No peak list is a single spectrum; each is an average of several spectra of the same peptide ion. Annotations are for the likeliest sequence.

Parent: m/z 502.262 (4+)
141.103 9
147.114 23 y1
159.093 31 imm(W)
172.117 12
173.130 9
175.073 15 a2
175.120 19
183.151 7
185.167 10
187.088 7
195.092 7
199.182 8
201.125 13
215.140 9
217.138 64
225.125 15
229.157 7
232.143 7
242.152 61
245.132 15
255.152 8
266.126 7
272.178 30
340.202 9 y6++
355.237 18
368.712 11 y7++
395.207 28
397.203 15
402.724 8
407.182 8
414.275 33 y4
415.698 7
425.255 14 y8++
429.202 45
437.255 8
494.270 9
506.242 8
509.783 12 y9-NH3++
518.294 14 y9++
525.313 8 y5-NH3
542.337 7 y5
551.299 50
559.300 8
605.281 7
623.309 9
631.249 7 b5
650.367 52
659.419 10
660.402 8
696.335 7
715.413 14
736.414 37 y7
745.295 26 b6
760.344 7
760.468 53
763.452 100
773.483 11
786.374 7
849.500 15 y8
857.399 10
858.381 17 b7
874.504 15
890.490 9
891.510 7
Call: DSYHQNLLWIGHQPGIK
Assignment confidence: 99%
Alternatives: none close
Mods: none
Calculated mass: 2005.0170 Da
Intensity explained: 25%
Bonds covered: 10 of 16
Taxon: Escherichia coli

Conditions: Source organism: Escherichia coli. Which fragmentation method? HCD.